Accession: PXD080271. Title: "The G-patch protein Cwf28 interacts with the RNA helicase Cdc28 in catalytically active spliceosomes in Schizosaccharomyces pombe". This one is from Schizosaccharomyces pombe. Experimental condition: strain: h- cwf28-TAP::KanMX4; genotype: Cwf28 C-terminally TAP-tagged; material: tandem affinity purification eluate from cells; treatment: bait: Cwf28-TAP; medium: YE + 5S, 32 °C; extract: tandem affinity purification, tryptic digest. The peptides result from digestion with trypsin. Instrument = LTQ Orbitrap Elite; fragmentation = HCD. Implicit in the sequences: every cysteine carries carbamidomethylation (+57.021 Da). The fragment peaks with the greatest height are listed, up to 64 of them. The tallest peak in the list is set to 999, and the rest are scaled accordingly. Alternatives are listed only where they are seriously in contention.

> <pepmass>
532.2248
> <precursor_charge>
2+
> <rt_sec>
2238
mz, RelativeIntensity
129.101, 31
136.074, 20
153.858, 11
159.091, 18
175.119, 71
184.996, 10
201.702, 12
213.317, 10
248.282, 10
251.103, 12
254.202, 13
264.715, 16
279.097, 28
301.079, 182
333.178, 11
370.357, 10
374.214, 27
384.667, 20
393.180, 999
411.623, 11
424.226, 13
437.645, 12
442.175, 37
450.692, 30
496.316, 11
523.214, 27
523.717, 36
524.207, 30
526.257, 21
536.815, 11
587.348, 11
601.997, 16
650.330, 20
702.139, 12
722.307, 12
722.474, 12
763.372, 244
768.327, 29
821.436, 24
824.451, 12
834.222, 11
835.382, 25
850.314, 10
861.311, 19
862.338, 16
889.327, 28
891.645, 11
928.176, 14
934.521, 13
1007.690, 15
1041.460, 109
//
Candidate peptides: {"YDPYEQAR plus a sodium ion in place of a proton (+21.982 Da), site not determined": "90%"}
From protein: Elongator complex protein 3 (elp3, O14023)
Residues: 139-146
Ion assignments:
Y immonium 136.074
y1 175.119
b2 301.079
y3 374.214
y7(2+) 450.692
prec-NH3(2+) 523.717
y6 763.372
b7 889.327